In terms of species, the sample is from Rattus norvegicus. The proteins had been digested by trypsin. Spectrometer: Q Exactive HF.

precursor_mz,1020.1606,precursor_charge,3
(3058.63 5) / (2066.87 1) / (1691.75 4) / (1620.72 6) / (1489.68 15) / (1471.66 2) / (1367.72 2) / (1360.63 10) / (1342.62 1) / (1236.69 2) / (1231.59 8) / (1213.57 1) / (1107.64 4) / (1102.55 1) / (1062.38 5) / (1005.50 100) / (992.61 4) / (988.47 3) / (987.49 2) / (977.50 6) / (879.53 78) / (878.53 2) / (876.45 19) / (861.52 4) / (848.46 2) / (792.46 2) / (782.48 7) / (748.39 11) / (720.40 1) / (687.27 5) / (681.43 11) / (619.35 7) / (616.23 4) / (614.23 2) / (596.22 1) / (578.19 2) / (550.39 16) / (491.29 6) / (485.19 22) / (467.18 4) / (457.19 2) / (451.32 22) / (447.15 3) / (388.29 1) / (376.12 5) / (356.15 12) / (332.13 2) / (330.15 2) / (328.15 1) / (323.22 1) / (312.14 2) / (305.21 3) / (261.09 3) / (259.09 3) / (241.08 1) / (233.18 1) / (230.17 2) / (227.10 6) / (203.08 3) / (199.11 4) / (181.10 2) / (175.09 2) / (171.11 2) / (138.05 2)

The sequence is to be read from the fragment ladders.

Charge 3+ and m/z 1020.1606 put the neutral mass of the precursor at 3057.460 Da.

We read the y series from the C-terminus, starting from water plus a proton (19.018):
y1 451.32: +432.30 = K(+304.21)
y2 550.39: +99.07 = V
y3 681.43: +131.04 = M
y4 782.48: +101.05 = T
y5 879.53: +97.05 = P
y6 992.61: +113.08 = L/I
y7 1107.64: +115.03 = D
y8 1236.69: +129.05 = E
y9 1367.72: +131.03 = M
Last y ion to MH+: 1690.75 = a gap, not read here

The b ladder begins at 1.007 (a proton) and is read from the N-terminus:
b1 491.29: +490.28 = W with the terminal +304.21
b2 619.35: +128.06 = Q
b3 748.39: +129.04 = E
b4 876.45: +128.06 = Q
b5 1005.50: +129.05 = E
b6 1102.55: +97.05 = P
b7 1231.59: +129.04 = E
b8 1360.63: +129.04 = E
b9 1489.68: +129.05 = E
b10 1620.72: +131.04 = M
b11 1691.75: +71.03 = A
b ion 2066.87: +375.12 = a gap, not read here

For the matched peptide, (tmtpro)-WQEQEPEEEMAMEDIPTMVK(tmtpro), the calculated mass is 3057.463 Da. Caveat: nothing in these steps tells L from I.

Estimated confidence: very high, 99%
Peak assignments:
y(1)	451.32
y(2)	550.39
y(3)	681.43
y(4)	782.48
y(5)	879.53
y(6)	992.61
y(7)	1107.64
y(8)	1236.69
y(9)	1367.72
b(1)	491.29
b(2)	619.35
b(3)	748.39
b(4)	876.45
b(5)	1005.50
b(6)	1102.55
b(7)	1231.59
b(8)	1360.63
b(9)	1489.68
b(10)	1620.72
b(11)	1691.75
b(14)	2066.87
y(5)-H2O	861.52
b(5)-H2O	987.49
b(5)-NH3	988.47
b(7)-H2O	1213.57
b(8)-H2O	1342.62
b(9)-H2O	1471.66
a(3)	720.40
a(4)	848.46
a(5)	977.50
internal PT-CO	171.11
internal MA-CO	175.09
internal PT-H2O	181.10
internal PT	199.11
internal MA	203.08
internal EP	227.10
internal EE-H2O	241.08
internal EE	259.09
internal EM	261.09
internal PTM-H2O	312.14
internal PTM	330.15
internal EMA	332.13
internal EPE	356.15
internal MED	376.12
internal AMED	447.15
internal EPEE	485.19
internal PEEEM	616.23
internal PEEEMA	687.27
cleaved tag	305.21